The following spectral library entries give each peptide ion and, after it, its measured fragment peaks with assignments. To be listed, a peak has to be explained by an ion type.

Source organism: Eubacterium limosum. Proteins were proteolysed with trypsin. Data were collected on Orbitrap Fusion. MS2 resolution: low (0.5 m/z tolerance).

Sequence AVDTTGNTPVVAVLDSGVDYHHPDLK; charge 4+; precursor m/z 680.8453
260.17/7 (y2)
488.13/11 (b5)
532.62/8 (y14+++)
545.44/6 (b6)
589.27/15 (y16+++)
590.91/16 (y10++)
604.51/14 (b13-H2O++)
613.50/23 (b13++)
654.58/37 (y18+++)
659.51/57 (b7)
669.88/7 (b14++)
691.96/57 (y12++)
726.38/6 (y20+++)
745.21/22 (y21+++)
748.56/63 (y13++)
760.53/13 (b8)
779.02/39 (y22+++)
798.02/39 (y14++)
812.64/33 (y23+++)
821.40/23 (b24+++)
833.58/41 (y15++)
851.05/100 (y24+++)
883.12/28 (y16++)
956.39/8 (b10)
981.16/33 (y18++)
1126.54/7 (b12)
Confidence: high

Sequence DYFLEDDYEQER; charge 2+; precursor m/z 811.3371
251.21/14 (a2)
279.18/22 (b2)
304.12/17 (y2)
426.25/22 (b3)
432.26/45 (y3)
433.21/5 (y3 iso1)
539.32/26 (b4)
540.19/7 (b4 iso1)
561.31/39 (y4)
650.41/15 (b5-H2O)
668.44/35 (b5)
669.37/10 (b5 iso1)
672.46/79 (y10++)
724.35/27 (y5)
783.35/16 (b6)
802.19/22 (p-H2O++)
839.37/21 (y6)
898.36/9 (b7)
954.40/100 (y7)
955.43/20 (y7 iso1)
1043.40/5 (b8-H2O)
1061.52/29 (b8)
1062.58/14 (b8 iso1)
1083.48/100 (y8)
1084.44/25 (y8 iso1)
1178.56/5 (y9-H2O)
1190.42/32 (b9)
1191.48/17 (b9 iso1)
1196.59/70 (y9)
1197.60/27 (y9 iso1)
1318.70/12 (b10)
1319.61/10 (b10 iso1)
1343.55/6 (y10)
1447.53/8 (b11)
1448.63/4 (b11 iso1)
Confidence: high

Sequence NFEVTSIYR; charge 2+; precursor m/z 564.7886
175.10/4 (y1)
234.14/29 (a2)
245.04/8 (b2-NH3)
262.08/44 (b2)
338.15/21 (y2)
374.06/4 (b3-NH3)
391.15/38 (b3)
392.13/6 (b3 iso1)
451.27/10 (y3)
472.20/93 (b4-H2O)
490.18/42 (b4)
491.17/8 (b4 iso1)
508.02/17 (y8++)
538.30/30 (y4)
539.23/8 (y4 iso1)
556.05/42 (p-H2O++)
573.21/5 (b5-H2O)
591.27/12 (b5)
592.32/3 (b5 iso1)
639.34/72 (y5)
640.31/24 (y5 iso1)
660.20/3 (b6-H2O)
678.36/3 (b6)
738.38/57 (y6)
739.37/21 (y6 iso1)
773.32/7 (b7-H2O)
791.32/5 (b7)
867.42/100 (y7)
868.38/38 (y7 iso1)
954.41/4 (b8)
Confidence: high